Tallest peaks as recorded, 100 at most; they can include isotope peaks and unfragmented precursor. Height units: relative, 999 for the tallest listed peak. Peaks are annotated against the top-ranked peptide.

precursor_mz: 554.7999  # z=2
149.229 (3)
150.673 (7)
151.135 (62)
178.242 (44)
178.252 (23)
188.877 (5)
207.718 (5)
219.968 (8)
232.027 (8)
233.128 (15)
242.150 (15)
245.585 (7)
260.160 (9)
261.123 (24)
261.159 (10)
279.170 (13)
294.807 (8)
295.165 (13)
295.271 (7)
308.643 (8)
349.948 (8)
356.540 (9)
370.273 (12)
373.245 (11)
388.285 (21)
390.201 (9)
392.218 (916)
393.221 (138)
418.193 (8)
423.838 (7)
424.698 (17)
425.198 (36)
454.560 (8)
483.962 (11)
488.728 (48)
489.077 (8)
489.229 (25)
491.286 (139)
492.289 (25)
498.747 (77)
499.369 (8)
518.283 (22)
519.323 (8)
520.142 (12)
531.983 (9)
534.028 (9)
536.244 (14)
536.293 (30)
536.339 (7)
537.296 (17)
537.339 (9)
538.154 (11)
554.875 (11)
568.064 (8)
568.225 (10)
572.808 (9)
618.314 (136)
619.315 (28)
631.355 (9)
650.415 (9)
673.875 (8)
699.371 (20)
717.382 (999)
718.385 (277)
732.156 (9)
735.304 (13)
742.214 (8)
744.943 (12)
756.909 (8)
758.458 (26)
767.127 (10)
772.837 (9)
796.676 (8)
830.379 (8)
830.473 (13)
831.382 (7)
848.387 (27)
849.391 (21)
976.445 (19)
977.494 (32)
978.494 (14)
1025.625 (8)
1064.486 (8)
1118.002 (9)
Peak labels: [(233.13, "int. PY-CO"), (261.12, "int. PY"), (261.16, "b2"), (295.17, "y2"), (390.20, "b3"), (392.22, "y3"), (393.22, "y3 13C"), (491.29, "y4"), (492.29, "y4 13C"), (618.31, "b5"), (619.32, "b5 13C"), (699.37, "b6-H2O"), (717.38, "b6"), (718.39, "b6 13C"), (977.49, "b8"), (978.49, "b8 13C")]
Peptide matches: {"FLEDLVPYL": "99%"}
Mods: none
Formula: C55H81N9O15
Mass error: +0.0 ppm
Bond coverage: 6 of 8
Protein: Conserved oligomeric Golgi complex subunit 8 (COG8, Q96MW5)
Location: 502-510
Precursor neutral mass: 1107.585 Da

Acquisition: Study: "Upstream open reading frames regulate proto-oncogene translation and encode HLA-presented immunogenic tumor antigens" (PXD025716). The specimen is from Homo sapiens. Sample details: material: CD34-enriched hematopoietic progenitor cells from mobilized blood; clinical group: benign (no hematological malignancy); extract: HLA class I peptides (W6/32 immunoaffinity); method: nano-LC-MS/MS, Orbitrap Fusion Lumos, CID, positive. Prep note: protease digestion skipped. How were the ions fragmented? By CID.